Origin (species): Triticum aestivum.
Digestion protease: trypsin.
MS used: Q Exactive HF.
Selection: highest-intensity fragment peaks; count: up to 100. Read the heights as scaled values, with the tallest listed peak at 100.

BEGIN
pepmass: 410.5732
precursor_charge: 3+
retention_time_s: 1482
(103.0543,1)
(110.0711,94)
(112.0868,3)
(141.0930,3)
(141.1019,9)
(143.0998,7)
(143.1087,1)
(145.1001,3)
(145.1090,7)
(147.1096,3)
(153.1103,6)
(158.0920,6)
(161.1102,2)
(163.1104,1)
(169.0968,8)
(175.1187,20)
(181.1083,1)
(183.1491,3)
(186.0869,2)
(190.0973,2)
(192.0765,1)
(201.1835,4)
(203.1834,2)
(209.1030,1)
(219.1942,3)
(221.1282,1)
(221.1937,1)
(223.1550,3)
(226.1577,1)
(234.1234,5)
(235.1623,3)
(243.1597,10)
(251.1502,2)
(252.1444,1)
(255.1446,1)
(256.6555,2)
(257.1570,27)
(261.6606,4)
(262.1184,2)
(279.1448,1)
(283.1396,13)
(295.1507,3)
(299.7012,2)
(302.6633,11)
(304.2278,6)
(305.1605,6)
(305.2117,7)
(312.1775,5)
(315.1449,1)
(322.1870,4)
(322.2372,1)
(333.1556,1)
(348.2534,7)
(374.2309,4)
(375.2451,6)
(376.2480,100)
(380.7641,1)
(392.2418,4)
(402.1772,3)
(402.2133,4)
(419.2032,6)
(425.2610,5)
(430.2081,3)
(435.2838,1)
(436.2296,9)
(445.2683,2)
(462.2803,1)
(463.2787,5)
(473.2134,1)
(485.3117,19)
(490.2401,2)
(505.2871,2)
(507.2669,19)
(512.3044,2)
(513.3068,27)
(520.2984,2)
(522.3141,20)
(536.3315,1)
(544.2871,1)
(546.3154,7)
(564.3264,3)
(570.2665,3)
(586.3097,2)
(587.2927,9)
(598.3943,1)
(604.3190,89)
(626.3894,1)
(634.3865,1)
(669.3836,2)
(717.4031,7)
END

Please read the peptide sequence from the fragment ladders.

The precursor sits at m/z 410.5732 with charge 3+, so the neutral mass is 1228.698 Da.

y ladder, starting at 19.018 for water plus a proton, read from the C-terminus:
y1 175.1187: +156.1009 = R
y2 322.1870: +147.0683 = F
y3 436.2296: +114.0426 = N
y4 507.2669: +71.0373 = A
y5 604.3190: +97.0521 = P
y6 717.4031: +113.0841 = L/I
From the last y ion up to MH+: 512.30 = a gap that could be A + H, after taking off the terminal +304.21

b-ion ladder, read starting at the N-terminus, from a single proton (1.007):
b1 376.2480: +375.2407 = A with the terminal +304.21
b2 513.3068: +137.0588 = H
b3 626.3894: +113.0826 = L/I

The sequence assigned to this spectrum is [iTRAQ8plex]-AHLPANFR, and its computed mass is 1228.698 Da. The masses do not tell L from I, so that choice is not read from the ladders.

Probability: 99%
What each peak is:
immonium H: 110.0711
immonium R-NH3: 112.0868
internal PA-CO: 141.1019
y1-NH3: 158.0920
internal PA: 169.0968
y1: 175.1187
internal AN: 186.0869
internal HL-CO: 223.1550
internal NF-CO: 234.1234
internal HL: 251.1502
b2^2+: 257.1570
internal NF: 262.1184
internal PAN: 283.1396
y5^2+: 302.6633
y2-NH3: 305.1605
cleaved tag: 305.2117
y2: 322.1870
internal ANF: 333.1556
a1: 348.2534
b1: 376.2480
y3-NH3: 419.2032
internal PANF: 430.2081
y3: 436.2296
a2: 485.3117
y4-NH3: 490.2401
y4: 507.2669
b2: 513.3068
y5-NH3: 587.2927
a3: 598.3943
y5: 604.3190
b3: 626.3894
y6: 717.4031